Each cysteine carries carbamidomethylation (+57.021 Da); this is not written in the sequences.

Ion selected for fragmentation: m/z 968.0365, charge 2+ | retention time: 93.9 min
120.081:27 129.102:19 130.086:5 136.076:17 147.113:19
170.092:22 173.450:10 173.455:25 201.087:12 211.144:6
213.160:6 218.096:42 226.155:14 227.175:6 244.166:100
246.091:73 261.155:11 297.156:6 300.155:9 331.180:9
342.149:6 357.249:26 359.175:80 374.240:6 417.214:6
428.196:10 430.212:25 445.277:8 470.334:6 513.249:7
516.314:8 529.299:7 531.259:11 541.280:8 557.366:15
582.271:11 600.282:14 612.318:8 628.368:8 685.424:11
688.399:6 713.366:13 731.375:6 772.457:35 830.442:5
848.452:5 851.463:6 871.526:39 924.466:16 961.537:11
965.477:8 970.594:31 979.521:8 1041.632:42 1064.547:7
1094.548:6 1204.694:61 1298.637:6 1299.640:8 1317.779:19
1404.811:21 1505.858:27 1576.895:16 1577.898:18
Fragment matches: y1 147.113, y2 244.166, y3 357.249, y4 470.334, y5 557.366, y6 685.424, y7 772.457, y8 871.526, y9 970.594, y10 1041.632, y11 1204.694, y12 1317.779, y13 1404.811, y14 1505.858, y15 1576.895, b2 246.091, b3 359.175, b4 430.212, b5 531.259, b7 731.375, b9 965.477, b10 1064.547, y1-H2O 129.102, y1-NH3 130.086, y2-H2O 226.155, b3-NH3 342.149, b5-H2O 513.249, b6-H2O 600.282, b7-H2O 713.366, a2 218.096, a3 331.180, LP internal 211.144, LL internal 227.175, MLAT internal 417.214, imm. Y 136.076, y15 13C 1577.898
Candidate peptides:
  NMLATSLYAVVSQSLLPK - 99%
Calculated mass: 1934.0547 Da | Precursor error: +1.9 ppm | Backbone bonds with an ion: 16 of 17 | Taxon: Sulfurospirillum multivorans
Probably mixed in: EAVFYGTGTTAGSNVFGFDGAYTAAAINK, charge 3, m/z 967.46; its peaks: b2 201.087, y2 261.155, b3 300.155, y3 374.240, y4 445.277, y5 516.314, y7 688.399, y8 851.463, y10 979.521, y11 1094.548, y13 1298.637

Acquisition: The study covers Sulfurospirillum multivorans and Sulfurospirillum cavolei NBRC 109482. Experimental condition: material: cells; extract: crude extract, short SDS gel cleanup. Proteins were proteolysed with trypsin. Recorded with HCD fragmentation (instrument: Orbitrap Fusion).